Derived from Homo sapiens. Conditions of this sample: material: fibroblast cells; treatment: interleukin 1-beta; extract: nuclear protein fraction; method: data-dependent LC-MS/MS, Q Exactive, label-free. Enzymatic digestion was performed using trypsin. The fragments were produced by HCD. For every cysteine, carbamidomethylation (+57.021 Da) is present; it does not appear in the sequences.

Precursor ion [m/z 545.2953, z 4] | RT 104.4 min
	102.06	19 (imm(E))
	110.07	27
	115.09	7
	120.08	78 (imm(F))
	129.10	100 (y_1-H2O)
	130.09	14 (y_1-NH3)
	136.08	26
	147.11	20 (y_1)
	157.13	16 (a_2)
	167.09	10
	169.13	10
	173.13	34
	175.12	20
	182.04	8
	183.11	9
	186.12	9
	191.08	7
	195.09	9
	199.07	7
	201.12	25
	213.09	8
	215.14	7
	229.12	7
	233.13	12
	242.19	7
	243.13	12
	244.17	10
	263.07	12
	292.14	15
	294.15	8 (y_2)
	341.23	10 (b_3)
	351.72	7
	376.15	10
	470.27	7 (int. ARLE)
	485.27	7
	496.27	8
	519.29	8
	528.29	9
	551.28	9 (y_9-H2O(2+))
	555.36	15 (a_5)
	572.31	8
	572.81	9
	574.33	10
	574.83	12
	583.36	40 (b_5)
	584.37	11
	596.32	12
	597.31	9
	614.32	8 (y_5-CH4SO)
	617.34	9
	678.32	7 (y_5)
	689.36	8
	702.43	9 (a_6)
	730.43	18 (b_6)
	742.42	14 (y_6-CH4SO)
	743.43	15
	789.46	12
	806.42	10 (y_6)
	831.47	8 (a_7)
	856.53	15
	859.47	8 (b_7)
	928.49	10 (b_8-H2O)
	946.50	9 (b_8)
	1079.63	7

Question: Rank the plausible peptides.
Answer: LARLEFESLEALKQQQM(ox)K
Certainty: 99%

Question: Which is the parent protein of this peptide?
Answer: Anoctamin-10 (ANO10, Q9NW15), residues 624 to 641.